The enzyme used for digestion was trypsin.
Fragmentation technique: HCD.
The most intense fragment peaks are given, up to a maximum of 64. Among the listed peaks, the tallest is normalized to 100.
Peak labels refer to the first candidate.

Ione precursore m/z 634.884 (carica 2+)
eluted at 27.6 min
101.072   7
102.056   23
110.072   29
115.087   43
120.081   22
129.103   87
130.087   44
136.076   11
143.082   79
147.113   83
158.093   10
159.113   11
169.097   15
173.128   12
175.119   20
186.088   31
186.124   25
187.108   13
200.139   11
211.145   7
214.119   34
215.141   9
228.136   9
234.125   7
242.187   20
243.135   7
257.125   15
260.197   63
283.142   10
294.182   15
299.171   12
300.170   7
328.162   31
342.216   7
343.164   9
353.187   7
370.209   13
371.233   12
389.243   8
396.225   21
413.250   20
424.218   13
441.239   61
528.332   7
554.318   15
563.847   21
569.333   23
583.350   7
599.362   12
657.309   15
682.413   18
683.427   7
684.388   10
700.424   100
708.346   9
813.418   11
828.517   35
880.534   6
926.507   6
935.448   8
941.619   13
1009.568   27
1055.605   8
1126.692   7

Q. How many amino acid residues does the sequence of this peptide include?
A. It has 12 residues.

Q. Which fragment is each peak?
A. y1 +K = 147.11 | y2 +I = 260.20 | y3 +E = 389.24 | y6 +PTL = 700.42 | y7 +K = 828.52 | y8 +L = 941.62 | y9^2 +N = 528.33 | y10 +A = 1126.69 | y10^2 = 563.85 | y11^2 +A = 599.36 | b2 +AA = 143.08 | b3 +A = 214.12 | b4 +N = 328.16 | b5 +L = 441.24 | b6 +K = 569.33 | b9 +PTL = 880.53 | b10 +E = 1009.57 | y1-18 = 129.10 | y1-17 = 130.09 | y2-18 = 242.19 | y3-18 = 371.23 | y6-18 = 682.41 | b5-17 = 424.22 | a2 = 115.09 | a3 = 186.12 | a5 = 413.25 | internal-AN-28 = 158.09 | internal-AN = 186.09 | internal-NL-28 = 200.14 | internal-TL = 215.14 | internal-NL = 228.14 | internal-LE = 243.14 | internal-AAN = 257.13 | internal-ANL = 299.17 | internal-AANL = 370.21 | internal-PTLEI = 554.32 | imm(E) = 102.06

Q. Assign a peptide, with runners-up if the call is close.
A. AAANLKPTLEIK
Confidence: very high, 99%

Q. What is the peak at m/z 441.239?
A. m/z 441.239 is b5: the first 5 residues (AAANL), charge 1+.

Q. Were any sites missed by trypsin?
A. None.

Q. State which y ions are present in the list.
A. y1, y2, y3, y6, y7, y8, y9, y10 and y11.

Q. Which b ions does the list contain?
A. b2, b3, b4, b5, b6, b9 and b10.